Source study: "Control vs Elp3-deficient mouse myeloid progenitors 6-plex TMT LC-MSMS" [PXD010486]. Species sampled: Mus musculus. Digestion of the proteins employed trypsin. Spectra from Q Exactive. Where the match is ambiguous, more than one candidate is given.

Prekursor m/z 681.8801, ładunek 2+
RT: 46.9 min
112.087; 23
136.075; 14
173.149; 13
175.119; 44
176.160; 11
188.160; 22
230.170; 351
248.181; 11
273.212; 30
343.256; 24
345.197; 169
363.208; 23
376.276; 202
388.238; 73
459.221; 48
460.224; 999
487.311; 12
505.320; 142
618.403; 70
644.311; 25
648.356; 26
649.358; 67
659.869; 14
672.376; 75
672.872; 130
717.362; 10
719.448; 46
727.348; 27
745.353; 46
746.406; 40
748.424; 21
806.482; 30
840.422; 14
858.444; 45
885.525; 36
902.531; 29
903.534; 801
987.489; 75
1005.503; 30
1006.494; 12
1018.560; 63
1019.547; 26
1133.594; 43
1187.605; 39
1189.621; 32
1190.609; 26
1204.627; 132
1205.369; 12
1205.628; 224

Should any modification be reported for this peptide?
Yes. Reportable: a TMT 6/10/11-plex tag on the N-terminus and a TMT 6/10/11-plex tag on K8.

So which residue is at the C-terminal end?
K, lysine.

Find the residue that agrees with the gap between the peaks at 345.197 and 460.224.
gap=115.027; residue=aspartate (D); residue mass=115.027

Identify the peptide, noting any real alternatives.
[+229.1629]-DDPSTIEK[+229.1629]
Match probability: 99%
Lower-ranked matches: none close

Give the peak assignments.
ion	m/z
y1	376.276
y2	505.320
y3	618.403
y4	719.448
y5	806.482
y6	903.534
y7	1018.560
b1	345.197
b2	460.224
b4	644.311
b5	745.353
b6	858.444
b7	987.489
y2-H2O	487.311
y6-H2O	885.525
b5-H2O	727.348
b6-H2O	840.422
a5	717.362
parent-H2O 2+	672.872
whole tag	230.170

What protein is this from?
Cell division control protein 42 homolog (Cdc42, P60766), residues 121 to 128.

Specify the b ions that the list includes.
b1, b2, b4, b5, b6 and b7.

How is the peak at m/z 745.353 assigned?
It is b5 at m/z 745.353: the first 5 residues (DDPST), charge 1+.

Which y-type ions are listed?
y1, y2, y3, y4, y5, y6 and y7.